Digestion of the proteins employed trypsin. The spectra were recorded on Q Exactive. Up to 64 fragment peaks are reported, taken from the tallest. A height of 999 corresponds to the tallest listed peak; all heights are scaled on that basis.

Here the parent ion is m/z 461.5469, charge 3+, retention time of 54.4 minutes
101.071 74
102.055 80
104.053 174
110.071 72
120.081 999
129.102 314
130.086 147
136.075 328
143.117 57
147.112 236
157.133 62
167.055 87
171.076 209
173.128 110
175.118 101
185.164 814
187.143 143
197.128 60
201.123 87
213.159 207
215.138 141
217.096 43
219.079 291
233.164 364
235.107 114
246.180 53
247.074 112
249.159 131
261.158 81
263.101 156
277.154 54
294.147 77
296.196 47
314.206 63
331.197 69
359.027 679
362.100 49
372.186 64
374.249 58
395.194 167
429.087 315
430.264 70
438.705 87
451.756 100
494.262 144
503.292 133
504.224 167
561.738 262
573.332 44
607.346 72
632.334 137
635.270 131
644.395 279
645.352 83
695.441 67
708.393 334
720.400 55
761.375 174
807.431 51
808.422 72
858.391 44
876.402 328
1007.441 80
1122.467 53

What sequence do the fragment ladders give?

Precursor neutral mass is 1381.619 Da (m/z 461.5469, charge state 3+).

Beginning at water plus a proton (19.018), read the y ions from the C-terminus:
y1 147.112: +128.094 = K
y3 374.249: +227.137 = perhaps A + R, or L/I + N, or Q + V (order unknown)
y4 503.292: +129.043 = E
y5 632.334: +129.042 = E
y6 761.375: +129.041 = E
y7 876.402: +115.027 = D
y8 1007.441: +131.039 = M
y9 1122.467: +115.026 = D
Delta (MH+ - last y): 260.16 = perhaps F + L/I (order unknown)

What the steps support is [260.16]DMDEEE[227.137]K; they leave the rest open.

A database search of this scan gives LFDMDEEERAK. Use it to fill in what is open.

- LF: calculated 260.152, observed 260.16
- RA: calculated 227.138, observed 227.137
Calculated mass 1381.618 Da; observed 1381.619 Da.

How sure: 0.99
Fragment annotation: 147.112 y1, 374.249 y3, 503.292 y4, 632.334 y5, 761.375 y6, 876.402 y7, 438.705 y7++, 1007.441 y8, 504.224 y8++, 1122.467 y9, 561.738 y9++, 635.270 y10++, 261.158 b2, 129.102 y1-H2O, 130.086 y1-NH3, 201.123 y2-NH3, 372.186 y6-H2O++, 858.391 y7-H2O, 233.164 a2, 362.100 int(DMD), 102.055 immonium E, 104.053 immonium M, 120.081 immonium F